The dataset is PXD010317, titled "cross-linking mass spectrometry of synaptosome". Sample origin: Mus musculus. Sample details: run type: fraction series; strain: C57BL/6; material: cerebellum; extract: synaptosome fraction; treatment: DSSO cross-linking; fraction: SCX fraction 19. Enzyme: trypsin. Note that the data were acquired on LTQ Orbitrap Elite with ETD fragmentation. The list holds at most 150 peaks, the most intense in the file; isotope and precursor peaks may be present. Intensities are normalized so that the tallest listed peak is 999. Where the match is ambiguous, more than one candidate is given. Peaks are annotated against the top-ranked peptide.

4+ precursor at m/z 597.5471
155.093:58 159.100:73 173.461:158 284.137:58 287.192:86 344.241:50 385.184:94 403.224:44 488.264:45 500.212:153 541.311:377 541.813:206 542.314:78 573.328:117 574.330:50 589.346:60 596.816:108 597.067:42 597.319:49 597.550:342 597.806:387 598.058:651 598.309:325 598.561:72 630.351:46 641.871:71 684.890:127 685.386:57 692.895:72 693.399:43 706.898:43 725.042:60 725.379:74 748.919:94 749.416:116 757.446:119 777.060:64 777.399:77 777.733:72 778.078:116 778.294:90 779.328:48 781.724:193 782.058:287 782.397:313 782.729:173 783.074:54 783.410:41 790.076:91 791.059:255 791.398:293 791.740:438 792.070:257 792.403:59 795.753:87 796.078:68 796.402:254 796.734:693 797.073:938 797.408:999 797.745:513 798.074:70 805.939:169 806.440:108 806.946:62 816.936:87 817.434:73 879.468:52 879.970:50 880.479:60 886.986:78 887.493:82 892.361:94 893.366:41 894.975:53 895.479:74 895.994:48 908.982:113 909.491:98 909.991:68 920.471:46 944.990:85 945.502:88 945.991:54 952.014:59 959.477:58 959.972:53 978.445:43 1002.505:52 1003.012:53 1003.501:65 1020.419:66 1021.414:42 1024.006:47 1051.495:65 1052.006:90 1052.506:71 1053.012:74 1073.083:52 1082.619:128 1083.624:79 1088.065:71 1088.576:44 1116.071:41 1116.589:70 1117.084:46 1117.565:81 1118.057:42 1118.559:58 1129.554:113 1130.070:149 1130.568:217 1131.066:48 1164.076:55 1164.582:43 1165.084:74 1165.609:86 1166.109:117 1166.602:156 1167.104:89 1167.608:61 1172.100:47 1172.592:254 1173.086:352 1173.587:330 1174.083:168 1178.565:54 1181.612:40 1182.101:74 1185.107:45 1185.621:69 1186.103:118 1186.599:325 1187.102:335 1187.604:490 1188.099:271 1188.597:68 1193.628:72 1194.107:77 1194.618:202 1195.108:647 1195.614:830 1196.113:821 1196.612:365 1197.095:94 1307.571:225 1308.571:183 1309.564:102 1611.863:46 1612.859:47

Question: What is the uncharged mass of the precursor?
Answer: 2386.159 Da; that is (m/z − 1.00728) times 4.

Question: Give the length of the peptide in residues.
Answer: 20 residues.

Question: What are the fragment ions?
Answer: 287.19 -> z2 +RK | 541.31 -> z9++ | 684.89 -> z12++ +STV | 748.92 -> z13++ +Q | 805.94 -> z14++ +N | 879.47 -> z15++ +F | 944.99 -> z16++ +M | 1002.51 -> z17++ +D | 1117.57 -> z19++ +ET | 155.09 -> c1 +H | 284.14 -> c2 +E | 385.18 -> c3 +T | 500.21 -> c4 +D | 892.36 -> c7 +MFN | 1020.42 -> c8 +Q | 1307.57 -> c11 +STV | 1051.50 -> c18++ | 1129.55 -> c19++ +R | 1082.62 -> z9+H | 597.55 -> precursor++++ | 796.40 -> precursor+++ | 541.81 -> z9++ isotope | 542.31 -> z9++ 2nd isotope | 597.81 -> precursor++++ isotope | 598.06 -> precursor++++ 2nd isotope | 598.31 -> precursor++++ 3rd isotope | 685.39 -> z12++ isotope | 749.42 -> z13++ isotope | 796.73 -> precursor+++ isotope | 797.07 -> precursor+++ 2nd isotope | 797.41 -> precursor+++ 3rd isotope | 806.44 -> z14++ isotope | 806.95 -> z14++ 2nd isotope | 879.97 -> z15++ isotope | 880.48 -> z15++ 2nd isotope | 893.37 -> c7 isotope | 1003.01 -> z17++ isotope | 1021.41 -> c8 isotope | 1083.62 -> z9+H isotope | 1308.57 -> c11 isotope | 1309.56 -> c11 2nd isotope

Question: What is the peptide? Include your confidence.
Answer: HETDMFNQSTVEPVDQLLRK, very strong, 99%